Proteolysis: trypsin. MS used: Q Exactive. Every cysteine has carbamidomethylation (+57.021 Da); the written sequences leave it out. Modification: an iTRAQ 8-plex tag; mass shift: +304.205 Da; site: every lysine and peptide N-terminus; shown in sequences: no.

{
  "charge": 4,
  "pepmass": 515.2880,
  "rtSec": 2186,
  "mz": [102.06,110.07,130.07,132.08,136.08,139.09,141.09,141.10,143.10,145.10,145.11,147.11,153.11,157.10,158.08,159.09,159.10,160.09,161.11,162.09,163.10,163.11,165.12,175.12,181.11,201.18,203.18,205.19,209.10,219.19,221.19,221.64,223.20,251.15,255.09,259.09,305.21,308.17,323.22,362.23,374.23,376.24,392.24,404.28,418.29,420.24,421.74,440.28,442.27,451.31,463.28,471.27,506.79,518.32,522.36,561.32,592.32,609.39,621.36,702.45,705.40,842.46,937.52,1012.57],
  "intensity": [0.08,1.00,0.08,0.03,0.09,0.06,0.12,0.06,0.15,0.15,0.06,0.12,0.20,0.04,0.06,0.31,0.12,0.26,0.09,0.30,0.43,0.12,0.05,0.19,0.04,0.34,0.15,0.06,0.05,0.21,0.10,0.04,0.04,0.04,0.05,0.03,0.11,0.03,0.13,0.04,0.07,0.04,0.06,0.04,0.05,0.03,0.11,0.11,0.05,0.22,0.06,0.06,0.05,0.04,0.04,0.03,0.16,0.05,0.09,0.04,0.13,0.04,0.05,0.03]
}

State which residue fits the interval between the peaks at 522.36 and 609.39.
With a residue mass of 87.03, serine (S) matches the gap of 87.03.

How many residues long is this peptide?
Its length is 13 residues.

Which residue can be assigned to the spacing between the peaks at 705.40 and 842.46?
The match is histidine (H): gap 137.06, residue mass 137.06.

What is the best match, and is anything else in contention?
SAELHVAHWNSAK [firm, 99%]

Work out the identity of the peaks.
ion	m/z
imm E	102.06
imm H	110.07
imm W	159.09
cleaved tag	305.21
int. HVA	308.17
b1	392.24
b5++	421.74
y1	451.31
b2	463.28
b6++	471.27
b7++	506.79
y2	522.36
b3	592.32
y3	609.39
b4	705.40
b5	842.46
b7	1012.57

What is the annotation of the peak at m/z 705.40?
m/z 705.40 is assigned as b4, that is, the first 4 residues (SAEL), charge 1+.

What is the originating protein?
Carbonic anhydrase 1 (CA1, P00915), residues 116 to 128.

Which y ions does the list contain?
y1, y2 and y3.

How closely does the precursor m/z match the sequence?
Against the calculated m/z of 515.2890, the error is -1.9 ppm.